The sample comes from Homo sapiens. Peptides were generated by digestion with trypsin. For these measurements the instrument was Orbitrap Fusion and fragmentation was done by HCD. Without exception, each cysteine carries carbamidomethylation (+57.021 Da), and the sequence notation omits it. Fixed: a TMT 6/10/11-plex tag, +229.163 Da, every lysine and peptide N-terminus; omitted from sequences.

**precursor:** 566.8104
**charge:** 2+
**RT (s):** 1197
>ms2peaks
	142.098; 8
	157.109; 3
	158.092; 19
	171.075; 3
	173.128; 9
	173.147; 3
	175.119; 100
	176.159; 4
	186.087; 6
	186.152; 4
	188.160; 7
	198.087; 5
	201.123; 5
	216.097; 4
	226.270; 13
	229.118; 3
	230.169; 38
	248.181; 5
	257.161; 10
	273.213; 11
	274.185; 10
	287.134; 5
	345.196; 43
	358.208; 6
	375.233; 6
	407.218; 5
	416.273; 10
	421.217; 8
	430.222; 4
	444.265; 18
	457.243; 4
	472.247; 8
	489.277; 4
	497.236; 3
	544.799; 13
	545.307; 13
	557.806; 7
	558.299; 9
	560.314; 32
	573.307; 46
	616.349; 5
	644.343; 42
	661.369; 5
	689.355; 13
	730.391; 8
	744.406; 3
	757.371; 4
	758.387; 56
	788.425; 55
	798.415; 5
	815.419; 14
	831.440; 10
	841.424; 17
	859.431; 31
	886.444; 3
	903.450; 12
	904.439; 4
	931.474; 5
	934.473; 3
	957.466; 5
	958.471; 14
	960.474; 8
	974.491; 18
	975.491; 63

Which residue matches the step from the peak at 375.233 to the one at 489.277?
The gap is 114.044, which matches asparagine (N), residue mass 114.043.

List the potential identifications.
DVEANTVR
Assignment confidence: very high

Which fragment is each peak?
y1+ +R = 175.119 | y2+ +V = 274.185 | y3+ +T = 375.233 | y4+ +N = 489.277 | y5+ +A = 560.314 | y6+ +E = 689.355 | y7+ +V = 788.425 | b1+ +D = 345.196 | b2+ +V = 444.265 | b3+ +E = 573.307 | b4+ +A = 644.343 | b5+ +N = 758.387 | b6+ +T = 859.431 | y1-H2O+ = 157.109 | y1-NH3+ = 158.092 | y2-NH3+ = 257.161 | y3-NH3+ = 358.208 | y4-NH3+ = 472.247 | b6-H2O+ = 841.424 | a2+ = 416.273 | a3+ = 545.307 | a4+ = 616.349 | a5+ = 730.391 | a6+ = 831.440 | prec-H2O++ = 557.806 | prec-NH3++ = 558.299 | internal-TV-CO = 173.128 | internal-AN = 186.087 | internal-NT-H2O = 198.087 | internal-TV = 201.123 | internal-NT = 216.097 | internal-VE = 229.118 | internal-ANT = 287.134 | cleaved tag = 230.169

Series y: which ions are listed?
y1, y2, y3, y4, y5, y6 and y7.

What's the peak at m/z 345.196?
It is b1+ at m/z 345.196: the first residue (D), charge 1+.

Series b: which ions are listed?
b1, b2, b3, b4, b5 and b6.